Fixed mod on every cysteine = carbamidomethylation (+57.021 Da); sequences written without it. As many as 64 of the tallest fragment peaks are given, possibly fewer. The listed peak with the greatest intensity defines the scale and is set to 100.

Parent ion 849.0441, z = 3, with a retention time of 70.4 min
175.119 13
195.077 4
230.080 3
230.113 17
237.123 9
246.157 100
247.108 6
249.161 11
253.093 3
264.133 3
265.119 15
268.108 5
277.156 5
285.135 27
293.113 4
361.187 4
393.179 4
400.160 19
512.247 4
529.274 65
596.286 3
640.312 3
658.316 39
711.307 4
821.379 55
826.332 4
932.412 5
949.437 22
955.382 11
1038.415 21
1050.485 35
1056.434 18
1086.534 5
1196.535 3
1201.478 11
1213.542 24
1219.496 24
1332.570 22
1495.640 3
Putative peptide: FHDPVDDETYLYTQYEPADAR - 99%
PTMs: none
Elemental formula: C114H157N27O40
Monoisotopic mass: 2544.1081 Da
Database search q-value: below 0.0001
Source protein: Aminopeptidase N (pepN, A0AAD3X676)
Protein positions: 112-132
Precursor neutral mass: 2544.110 Da
Order not shown by the fragments: F1-H2, P4-V5, P17-A18
Interpreted peaks:
- 175.12: y1
- 230.11: internal-TQ
- 237.12: internal-TY-CO
- 246.16: y2
- 247.11: internal-TY-H2O
- 249.16: internal-YL-CO
- 253.09: internal-HD
- 265.12: internal-TY
- 277.16: internal-YL
- 285.14: b2
- 293.11: internal-YE
- 361.19: y3
- 393.18: internal-YTQ
- 400.16: b3
- 512.25: y5-NH3
- 529.27: y5
- 596.29: b5
- 640.31: y6-H2O
- 658.32: y6
- 711.31: b6
- 821.38: y7
- 826.33: b7
- 932.41: y8-NH3
- 949.44: y8
- 955.38: b8
- 1038.42: b9-H2O
- 1050.49: y9
- 1056.43: b9
- 1196.54: y10-NH3
- 1201.48: b10-H2O
- 1213.54: y10
- 1219.50: b10
- 1332.57: b11
- 1495.64: b12

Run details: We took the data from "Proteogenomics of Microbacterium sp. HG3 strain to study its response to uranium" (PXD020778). The sample comes from Microbacterium sp. Experimental condition: strain: HG3. The peptides result from digestion with trypsin. Acquired on Q Exactive HF.